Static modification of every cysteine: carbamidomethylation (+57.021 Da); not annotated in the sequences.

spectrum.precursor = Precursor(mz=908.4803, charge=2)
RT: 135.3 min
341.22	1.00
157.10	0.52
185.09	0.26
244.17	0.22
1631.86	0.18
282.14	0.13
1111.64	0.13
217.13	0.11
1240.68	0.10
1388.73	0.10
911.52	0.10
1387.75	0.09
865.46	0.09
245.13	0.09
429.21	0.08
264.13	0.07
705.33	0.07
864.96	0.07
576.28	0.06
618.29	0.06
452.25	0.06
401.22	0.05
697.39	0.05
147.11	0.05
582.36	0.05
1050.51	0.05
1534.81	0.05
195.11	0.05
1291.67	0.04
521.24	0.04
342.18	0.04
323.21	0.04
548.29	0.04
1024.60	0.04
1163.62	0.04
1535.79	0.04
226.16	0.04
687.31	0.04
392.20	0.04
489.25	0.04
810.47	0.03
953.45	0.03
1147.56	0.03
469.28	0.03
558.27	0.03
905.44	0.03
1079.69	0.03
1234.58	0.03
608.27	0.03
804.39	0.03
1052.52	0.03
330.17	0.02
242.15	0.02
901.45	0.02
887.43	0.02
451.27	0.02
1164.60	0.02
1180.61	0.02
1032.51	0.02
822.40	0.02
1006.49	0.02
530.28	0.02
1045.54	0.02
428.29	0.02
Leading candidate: SPPFFESLTLDLQPPK (0.99)
Modifications: none
Molecular formula: C86H130N18O25
Calculated monoisotopic mass: 1814.9455 Da
Precursor error: +0.3 ppm
Matched intensity: 88%
Bond coverage: 15 of 15
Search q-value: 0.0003
Organism: Rattus norvegicus
Precursor neutral mass: 1814.946 Da
Residues the ladder does not order: none
Identified fragments: 147.11 = y1; 244.17 = y2; 341.22 = y3; 469.28 = y4; 582.36 = y5; 697.39 = y6; 810.47 = y7; 911.52 = y8; 1024.60 = y9; 1111.64 = y10; 1240.68 = y11; 1387.75 = y12; 1534.81 = y13; 1631.86 = y14; 864.96 = y15^2+; 185.09 = b2; 282.14 = b3; 429.21 = b4; 576.28 = b5; 705.33 = b6; 905.44 = b8; 1006.49 = b9; 226.16 = y2-H2O; 323.21 = y3-H2O; 451.27 = y4-H2O; 452.25 = y4-NH3; 264.13 = b3-H2O; 558.27 = b5-H2O; 687.31 = b6-H2O; 887.43 = b8-H2O; 157.10 = a2; 401.22 = a4; 548.29 = a5; 195.11 = int. PP; 217.13 = int. PF-CO; 242.15 = int. LQ; 245.13 = int. PF; 330.17 = int. ESL; 342.18 = int. PPF; 392.20 = int. PFF; 489.25 = int. PPFF; 521.24 = int. PFFE; 608.27 = int. PFFES; 618.29 = int. PPFFE; 865.46 = y15^2+ M+1

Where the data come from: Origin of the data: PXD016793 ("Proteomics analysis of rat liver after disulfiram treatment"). Material from Rattus norvegicus was analysed. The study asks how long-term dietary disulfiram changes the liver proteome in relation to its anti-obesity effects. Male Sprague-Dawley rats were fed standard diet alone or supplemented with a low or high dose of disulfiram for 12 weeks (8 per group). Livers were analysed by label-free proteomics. Sample details: strain: Sprague-Dawley; material: liver; treatment: none (standard diet alone); dose: 0 mg/kg body weight; medium: standard diet; time: 12 weeks. Proteolysis: trypsin. Acquisition details: instrument Q Exactive, fragmentation HCD.